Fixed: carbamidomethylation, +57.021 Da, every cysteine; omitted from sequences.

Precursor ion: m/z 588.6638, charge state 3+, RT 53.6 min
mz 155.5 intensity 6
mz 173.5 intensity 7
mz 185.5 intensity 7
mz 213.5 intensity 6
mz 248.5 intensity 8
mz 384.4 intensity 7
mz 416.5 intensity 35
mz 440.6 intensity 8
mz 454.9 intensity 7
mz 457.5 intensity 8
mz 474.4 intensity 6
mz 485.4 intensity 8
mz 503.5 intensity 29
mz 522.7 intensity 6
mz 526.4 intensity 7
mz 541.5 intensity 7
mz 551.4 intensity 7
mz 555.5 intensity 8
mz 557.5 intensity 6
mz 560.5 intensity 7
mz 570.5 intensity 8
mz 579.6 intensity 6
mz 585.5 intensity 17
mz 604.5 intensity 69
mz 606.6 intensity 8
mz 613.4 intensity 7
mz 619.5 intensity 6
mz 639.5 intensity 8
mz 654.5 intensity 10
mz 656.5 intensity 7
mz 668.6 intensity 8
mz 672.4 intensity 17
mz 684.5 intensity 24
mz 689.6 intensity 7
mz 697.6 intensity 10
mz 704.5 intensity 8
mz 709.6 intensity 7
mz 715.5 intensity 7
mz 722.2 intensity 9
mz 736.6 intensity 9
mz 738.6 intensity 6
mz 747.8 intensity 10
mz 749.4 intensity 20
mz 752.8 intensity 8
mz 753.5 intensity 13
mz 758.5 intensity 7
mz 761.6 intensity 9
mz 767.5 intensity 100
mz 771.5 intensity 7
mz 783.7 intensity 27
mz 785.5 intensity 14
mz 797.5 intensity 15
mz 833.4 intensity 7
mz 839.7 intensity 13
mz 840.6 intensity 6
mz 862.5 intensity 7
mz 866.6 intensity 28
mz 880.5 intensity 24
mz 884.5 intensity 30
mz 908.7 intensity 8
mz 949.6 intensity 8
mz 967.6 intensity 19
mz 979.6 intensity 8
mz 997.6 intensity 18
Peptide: VLKVDELSLYTSPATK
Estimated probability: 99%
Mods: none
Mass error: -1.2 ppm
Bonds covered: 8 of 15
Peak annotations: y4+ 416.5; y5+ 503.5; y6+ 604.5; y7+ 767.5; y7++ 384.4; y8+ 880.5; y9+ 967.6; b5+ 555.5; b6+ 684.5; b7+ 797.5; b8+ 884.5; b9+ 997.6; y5-H2O+ 485.4; y7-H2O+ 749.4; b8-H2O+ 866.6; b9-H2O+ 979.6; b4+ or y8++ 440.6

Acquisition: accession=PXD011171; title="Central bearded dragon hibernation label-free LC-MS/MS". Organism(s): Pogona vitticeps. For digestion, trypsin was used. Which instrument? Orbitrap Fusion Lumos. Fragment m/z values are accurate only to about 0.5.